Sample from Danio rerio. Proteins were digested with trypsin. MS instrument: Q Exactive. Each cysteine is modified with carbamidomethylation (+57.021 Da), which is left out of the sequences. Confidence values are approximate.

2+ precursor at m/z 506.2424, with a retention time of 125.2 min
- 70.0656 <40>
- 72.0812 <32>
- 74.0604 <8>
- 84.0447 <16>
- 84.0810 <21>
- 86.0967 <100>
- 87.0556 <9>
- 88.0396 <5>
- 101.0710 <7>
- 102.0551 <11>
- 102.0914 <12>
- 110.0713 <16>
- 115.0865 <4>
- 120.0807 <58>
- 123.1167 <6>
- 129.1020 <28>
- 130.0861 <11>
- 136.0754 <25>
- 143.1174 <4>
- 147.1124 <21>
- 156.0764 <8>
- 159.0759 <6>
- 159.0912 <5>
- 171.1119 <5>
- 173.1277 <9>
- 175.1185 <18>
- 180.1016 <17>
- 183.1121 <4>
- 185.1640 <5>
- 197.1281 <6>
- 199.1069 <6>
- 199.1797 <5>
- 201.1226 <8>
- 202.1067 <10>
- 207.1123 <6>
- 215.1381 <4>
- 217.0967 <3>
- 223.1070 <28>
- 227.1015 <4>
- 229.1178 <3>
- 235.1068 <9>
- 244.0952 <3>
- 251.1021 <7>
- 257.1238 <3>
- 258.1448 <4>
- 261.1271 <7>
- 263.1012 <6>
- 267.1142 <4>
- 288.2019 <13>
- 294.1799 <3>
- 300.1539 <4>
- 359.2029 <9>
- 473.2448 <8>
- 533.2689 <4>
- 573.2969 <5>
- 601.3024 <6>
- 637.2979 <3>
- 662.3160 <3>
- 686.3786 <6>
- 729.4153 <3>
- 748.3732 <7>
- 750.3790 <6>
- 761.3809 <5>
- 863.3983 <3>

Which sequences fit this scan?
SYVEAWEK 0.99

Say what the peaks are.
y1 147.1124
y4 533.2689
y5 662.3160
y6 761.3809
b2 251.1021
y1-18 129.1020
y1-17 130.0861
y2-18 258.1448
a2 223.1070
internal VEA 300.1539
imm V 72.0812
imm E-18 84.0447
imm K-17 84.0810
imm E 102.0551
imm Y 136.0754
imm W 159.0912

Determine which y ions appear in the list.
y1, y4, y5 and y6.

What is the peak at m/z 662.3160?
You are looking at y5 at m/z 662.3160, which corresponds to the last 5 residues (EAWEK), charge 1+.